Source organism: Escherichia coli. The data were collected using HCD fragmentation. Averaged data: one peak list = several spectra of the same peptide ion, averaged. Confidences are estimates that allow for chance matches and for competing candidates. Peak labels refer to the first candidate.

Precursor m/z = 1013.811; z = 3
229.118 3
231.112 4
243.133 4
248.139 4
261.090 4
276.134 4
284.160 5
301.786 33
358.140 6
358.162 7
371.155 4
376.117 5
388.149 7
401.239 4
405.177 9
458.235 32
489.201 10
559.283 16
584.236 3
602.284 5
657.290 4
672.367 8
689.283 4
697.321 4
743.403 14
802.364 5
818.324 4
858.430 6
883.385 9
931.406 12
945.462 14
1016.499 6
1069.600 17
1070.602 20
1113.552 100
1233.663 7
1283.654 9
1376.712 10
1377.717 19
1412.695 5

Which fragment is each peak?
1113.552 -> y11 | 458.235 -> y4 | 559.283 -> y5 | 945.462 -> y9 | 743.403 -> y7 | 931.406 -> b8 | 489.201 -> b4 | 1283.654 -> y13 | 672.367 -> y6 | 358.162 -> b3 | 358.140 -> int. PEM | 858.430 -> y8 | 1016.499 -> y10 | 802.364 -> b7 | 1412.695 -> y14 | 602.284 -> b5 | 376.117 -> int. DEM | 371.155 -> int. PASD | 697.321 -> int. PEPEMI | 657.290 -> int. PEMIEG | 243.133 -> int. IE | 261.090 -> int. EM | 229.118 -> b2 | 584.236 -> int. PEPEM

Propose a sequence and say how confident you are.
LDEMIEAEPEPEMIEGLPASDALTPADR
Posterior probability: 99%